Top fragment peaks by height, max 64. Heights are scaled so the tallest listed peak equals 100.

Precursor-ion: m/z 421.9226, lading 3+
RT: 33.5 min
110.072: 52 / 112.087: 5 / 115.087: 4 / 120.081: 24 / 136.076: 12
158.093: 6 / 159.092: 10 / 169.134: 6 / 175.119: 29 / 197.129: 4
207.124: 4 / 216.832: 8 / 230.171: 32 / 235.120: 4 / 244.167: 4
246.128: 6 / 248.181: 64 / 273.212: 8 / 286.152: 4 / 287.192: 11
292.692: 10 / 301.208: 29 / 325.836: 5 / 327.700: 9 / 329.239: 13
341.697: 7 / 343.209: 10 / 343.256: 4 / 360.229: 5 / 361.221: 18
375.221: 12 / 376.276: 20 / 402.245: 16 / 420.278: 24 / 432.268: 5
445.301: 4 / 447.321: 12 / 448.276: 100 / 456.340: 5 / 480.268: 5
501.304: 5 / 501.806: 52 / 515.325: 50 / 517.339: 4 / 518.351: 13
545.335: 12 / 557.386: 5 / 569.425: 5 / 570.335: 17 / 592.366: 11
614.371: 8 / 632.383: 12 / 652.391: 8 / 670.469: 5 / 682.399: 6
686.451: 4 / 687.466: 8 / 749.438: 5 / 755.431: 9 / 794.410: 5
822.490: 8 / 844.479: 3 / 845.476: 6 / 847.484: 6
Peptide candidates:
1) (tmt)-VWPHLVQR (prob. 99%)
PTMs: a TMT 6/10/11-plex tag on the N-terminus
Molecular formula: C57[13C]4H95N16[15N]O12
Error: +0.7 ppm
Cleavages seen: 6 of 7
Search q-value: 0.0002
Source protein: FAD-dependent oxidoreductase domain-containing protein 1 (Foxred1, A6JYJ8)
Measured neutral mass: 1262.746 Da
Residues whose order the peaks leave open: V6-Q7
What each peak is:
  110.072 imm. H
  112.087 imm. R-NH3
  158.093 y1-NH3
  159.092 imm. W
  175.119 y1
  230.171 intact tag
  286.152 y2-NH3
  329.239 b1
  375.221 b4++
  402.245 y3
  515.325 b2
  545.335 b7++
  632.383 prec++
  652.391 y5
  749.438 b4

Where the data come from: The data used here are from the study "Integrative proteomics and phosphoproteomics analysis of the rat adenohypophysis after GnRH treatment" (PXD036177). The biological material was derived from Rattus norvegicus. The sample: material: adenohypophysis; multiplexed conditions: negative control and GnRH (gonadorelin) treated. Protease: trypsin. Acquisition: HCD on Q Exactive HF.